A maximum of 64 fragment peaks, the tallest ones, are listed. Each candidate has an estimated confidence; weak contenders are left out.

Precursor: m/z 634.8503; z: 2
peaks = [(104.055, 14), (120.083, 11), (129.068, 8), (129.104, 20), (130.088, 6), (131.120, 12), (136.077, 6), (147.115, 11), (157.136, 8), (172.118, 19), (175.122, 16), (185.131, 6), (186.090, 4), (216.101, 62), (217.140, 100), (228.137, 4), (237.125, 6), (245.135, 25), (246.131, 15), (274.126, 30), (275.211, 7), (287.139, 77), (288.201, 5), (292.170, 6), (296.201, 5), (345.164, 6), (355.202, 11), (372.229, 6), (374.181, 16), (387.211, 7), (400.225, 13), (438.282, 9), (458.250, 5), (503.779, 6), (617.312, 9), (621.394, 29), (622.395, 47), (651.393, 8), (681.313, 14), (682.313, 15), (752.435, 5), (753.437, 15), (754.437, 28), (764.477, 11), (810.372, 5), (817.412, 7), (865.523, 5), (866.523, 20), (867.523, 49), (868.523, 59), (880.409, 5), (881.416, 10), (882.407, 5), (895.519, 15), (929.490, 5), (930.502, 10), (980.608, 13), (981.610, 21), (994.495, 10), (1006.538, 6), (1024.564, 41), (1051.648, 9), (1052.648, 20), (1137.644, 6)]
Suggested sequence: MIEMLNVYKK
Posterior probability: 0.99
Next best: none
Modifications: none
Bond coverage: 8 of 9
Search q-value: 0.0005
Observed mass: 1267.686 Da
Order not shown by the fragments: N6-V7
Ions assigned: immonium M (104.055); y1-18 (129.104); y1-17 (130.088); immonium Y (136.077); y1 (147.115); a2 (217.140); b2 (245.135); y2 (275.211); b3 (374.181); y3 (438.282); y8-18(2+) (503.779); y5 (651.393); y6 (764.477); y7 (895.519); b8 (994.495); y8 (1024.564); y9 (1137.644)
Likely interfering peptide: IC[Carbamidomethyl]LAQPDM[Oxidation]FR, charge 2, m/z 633.81; its peaks: y1 (175.122); b2 (274.126); b3 (387.211); b4 (458.250); y5 (681.313); y7 (880.409)

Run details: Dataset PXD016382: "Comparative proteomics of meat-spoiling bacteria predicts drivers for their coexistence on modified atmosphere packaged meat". Protein cleavage by trypsin. Mass spectrometer Q Exactive HF-X, fragmentation HCD.